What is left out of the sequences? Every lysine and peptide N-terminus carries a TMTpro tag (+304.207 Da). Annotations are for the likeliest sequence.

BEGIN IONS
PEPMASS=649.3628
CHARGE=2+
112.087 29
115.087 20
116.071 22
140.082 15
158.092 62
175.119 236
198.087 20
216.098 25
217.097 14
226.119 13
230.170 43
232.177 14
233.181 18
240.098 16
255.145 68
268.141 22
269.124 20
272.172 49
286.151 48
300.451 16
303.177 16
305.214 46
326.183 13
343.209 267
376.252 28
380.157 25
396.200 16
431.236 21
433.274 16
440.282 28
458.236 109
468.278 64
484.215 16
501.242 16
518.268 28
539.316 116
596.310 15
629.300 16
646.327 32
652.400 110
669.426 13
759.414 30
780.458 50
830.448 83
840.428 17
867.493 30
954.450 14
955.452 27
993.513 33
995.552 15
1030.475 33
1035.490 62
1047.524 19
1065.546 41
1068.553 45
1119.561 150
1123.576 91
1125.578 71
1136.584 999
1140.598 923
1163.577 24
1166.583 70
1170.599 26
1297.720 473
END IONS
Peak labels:
imm R-NH3: 112.087
y1-NH3: 158.092
y1: 175.119
y2-NH3: 286.151
y2: 303.177
intact tag: 305.214
y3: 431.236
a1: 440.282
b1: 468.278
y4-NH3: 501.242
y4: 518.268
b2: 539.316
y5-NH3: 629.300
y5: 646.327
b3: 652.400
y6: 759.414
b4: 780.458
y7: 830.448
b5: 867.493
b6: 995.552
p: 1297.720
Rank 1: YALQSQQR
Estimated confidence: 99%
Formula: C50[13C]7H93N15[15N]2O17
Monoisotopic mass: 1296.7111 Da
Precursor error: -0.0 ppm
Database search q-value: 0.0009
Protein match: 3-ketoacyl-CoA thiolase, mitochondrial (ACAA2, P42765)
Position in protein: 182-189
Protein's organism: Homo sapiens
Measured neutral mass: 1296.711 Da

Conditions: The sample is from Homo sapiens. The proteins underwent trypsin digestion. MS used: Q Exactive HF-X. The software merged each recognised isotope cluster into one peak at charge 1.